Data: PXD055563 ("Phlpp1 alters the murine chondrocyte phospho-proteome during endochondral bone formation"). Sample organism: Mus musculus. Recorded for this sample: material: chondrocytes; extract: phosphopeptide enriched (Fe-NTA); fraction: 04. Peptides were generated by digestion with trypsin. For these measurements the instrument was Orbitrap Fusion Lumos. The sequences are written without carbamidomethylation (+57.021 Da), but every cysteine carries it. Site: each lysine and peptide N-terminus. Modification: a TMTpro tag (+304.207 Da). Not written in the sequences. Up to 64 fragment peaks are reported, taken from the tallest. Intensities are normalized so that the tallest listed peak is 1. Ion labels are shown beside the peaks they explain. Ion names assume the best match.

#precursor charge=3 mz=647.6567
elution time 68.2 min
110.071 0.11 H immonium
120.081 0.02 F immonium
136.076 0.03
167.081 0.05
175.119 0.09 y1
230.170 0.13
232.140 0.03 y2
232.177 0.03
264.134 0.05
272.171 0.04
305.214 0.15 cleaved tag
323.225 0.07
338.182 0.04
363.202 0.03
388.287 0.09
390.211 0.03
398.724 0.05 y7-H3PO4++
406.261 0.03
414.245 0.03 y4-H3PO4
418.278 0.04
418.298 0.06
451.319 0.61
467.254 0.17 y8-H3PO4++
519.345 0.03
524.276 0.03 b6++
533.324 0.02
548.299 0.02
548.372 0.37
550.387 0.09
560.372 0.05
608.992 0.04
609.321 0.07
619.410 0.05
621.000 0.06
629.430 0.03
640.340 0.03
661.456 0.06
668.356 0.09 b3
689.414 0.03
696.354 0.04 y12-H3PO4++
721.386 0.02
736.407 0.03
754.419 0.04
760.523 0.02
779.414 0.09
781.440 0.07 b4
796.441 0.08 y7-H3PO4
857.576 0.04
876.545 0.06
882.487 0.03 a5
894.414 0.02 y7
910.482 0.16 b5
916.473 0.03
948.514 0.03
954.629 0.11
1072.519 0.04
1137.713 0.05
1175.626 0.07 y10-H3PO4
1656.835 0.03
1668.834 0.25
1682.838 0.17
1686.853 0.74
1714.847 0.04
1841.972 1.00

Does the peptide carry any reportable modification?
Yes. Mods: phosphorylation on S11.

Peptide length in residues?
13 residues long.

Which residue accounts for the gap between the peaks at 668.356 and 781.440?
The gap comes to 113.084. The residue that fits is leucine or isoleucine (L/I), residue mass 113.084.

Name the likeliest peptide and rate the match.
FSELEHPERLS[+79.9663]GR, probability 99%